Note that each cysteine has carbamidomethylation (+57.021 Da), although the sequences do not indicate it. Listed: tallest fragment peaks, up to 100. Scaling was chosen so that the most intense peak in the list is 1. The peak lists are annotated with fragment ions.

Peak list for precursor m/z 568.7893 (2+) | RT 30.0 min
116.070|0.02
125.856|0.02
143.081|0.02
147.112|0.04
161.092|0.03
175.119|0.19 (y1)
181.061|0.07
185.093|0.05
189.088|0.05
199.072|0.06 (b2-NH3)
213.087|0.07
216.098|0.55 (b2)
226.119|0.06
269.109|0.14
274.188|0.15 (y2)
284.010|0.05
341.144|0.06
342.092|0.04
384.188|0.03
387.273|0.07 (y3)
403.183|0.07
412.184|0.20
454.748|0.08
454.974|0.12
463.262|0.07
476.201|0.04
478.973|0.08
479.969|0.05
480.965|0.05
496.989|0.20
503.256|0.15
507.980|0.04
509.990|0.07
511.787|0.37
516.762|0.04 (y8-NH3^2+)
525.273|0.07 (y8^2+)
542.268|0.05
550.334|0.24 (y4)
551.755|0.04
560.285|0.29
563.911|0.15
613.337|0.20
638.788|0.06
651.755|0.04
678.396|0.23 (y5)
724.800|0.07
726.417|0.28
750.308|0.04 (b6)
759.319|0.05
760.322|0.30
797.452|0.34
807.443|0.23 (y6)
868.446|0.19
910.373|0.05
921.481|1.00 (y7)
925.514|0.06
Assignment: SQNQ[+0.9840]QYLVR (prob. 95%)
Mods: deamidation on Q4 | Calculated mass: 1135.5622 Da | Error: +1.6 ppm | Backbone bonds with an ion: 8 of 8 | Neutral mass: 1135.564 Da

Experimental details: The sample under study is from Homo sapiens. Proteins were digested with trypsin. Frag. method: HCD.